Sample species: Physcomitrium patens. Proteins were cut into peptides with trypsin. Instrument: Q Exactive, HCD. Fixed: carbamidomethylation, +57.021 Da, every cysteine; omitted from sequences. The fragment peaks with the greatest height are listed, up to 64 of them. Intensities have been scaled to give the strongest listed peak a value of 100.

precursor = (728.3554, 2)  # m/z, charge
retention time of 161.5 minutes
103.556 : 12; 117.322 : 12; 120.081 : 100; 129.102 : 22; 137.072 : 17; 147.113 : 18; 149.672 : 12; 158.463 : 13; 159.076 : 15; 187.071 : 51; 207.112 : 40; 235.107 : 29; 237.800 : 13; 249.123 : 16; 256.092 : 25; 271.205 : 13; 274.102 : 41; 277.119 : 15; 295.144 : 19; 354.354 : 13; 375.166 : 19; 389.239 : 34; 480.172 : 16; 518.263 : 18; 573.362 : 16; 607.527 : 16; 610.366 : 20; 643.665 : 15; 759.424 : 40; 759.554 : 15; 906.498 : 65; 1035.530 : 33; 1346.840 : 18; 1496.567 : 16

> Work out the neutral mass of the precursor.
With 1.00728 as the proton mass, (m/z − 1.00728) × 2 = 1454.696 Da.

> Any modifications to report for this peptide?
No modification to report.

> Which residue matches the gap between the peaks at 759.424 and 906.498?
Between the peaks lies a gap of 147.074, matching phenylalanine (F), for which the residue mass is 147.068.

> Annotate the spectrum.
  147.113 y1 +K
  389.239 y3 +LE
  573.362 y5 +AI
  759.424 y7 +AD
  906.498 y8 +F
  1035.530 y9 +E
  518.263 y9++
  187.071 b2 +AD
  274.102 b3 +S
  129.102 y1-H2O
  256.092 b3-H2O
  159.076 a2
  207.112 int SF-CO
  235.107 int SF
  249.123 int FE-CO
  277.119 int FE
  120.081 imm F

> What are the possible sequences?
ADSFEFADAILEK
P(correct): 0.99
Close rivals: -

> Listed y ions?
y1, y3, y5, y7, y8 and y9.

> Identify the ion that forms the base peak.
The m/z 120.081 peak is imm F, meaning the immonium ion of phenylalanine.